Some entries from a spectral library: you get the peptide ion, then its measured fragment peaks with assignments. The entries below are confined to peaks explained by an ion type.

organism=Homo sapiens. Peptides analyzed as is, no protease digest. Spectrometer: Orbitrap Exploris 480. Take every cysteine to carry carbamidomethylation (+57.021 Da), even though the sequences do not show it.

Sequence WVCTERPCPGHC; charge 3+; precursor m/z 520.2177
727.267: 66 "y6"
686.782: 460 "y11²⁺"
637.248: 999 "y10²⁺"
628.739: 80 "y10-NH3²⁺"
628.246: 93 "y10-H2O²⁺"
557.233: 215 "y9²⁺"
548.226: 140 "y9-H2O²⁺"
547.229: 51 "b4"
514.541: 348 "parent-NH3³⁺"
470.181: 125 "y4"
316.107: 113 "y2"
286.156: 103 "b2"
258.161: 485 "a2"
179.049: 190 "y1"
159.092: 415 "imm. W"
133.043: 97 "imm. C(cam)"
110.071: 272 "imm. H"
P(correct): 99%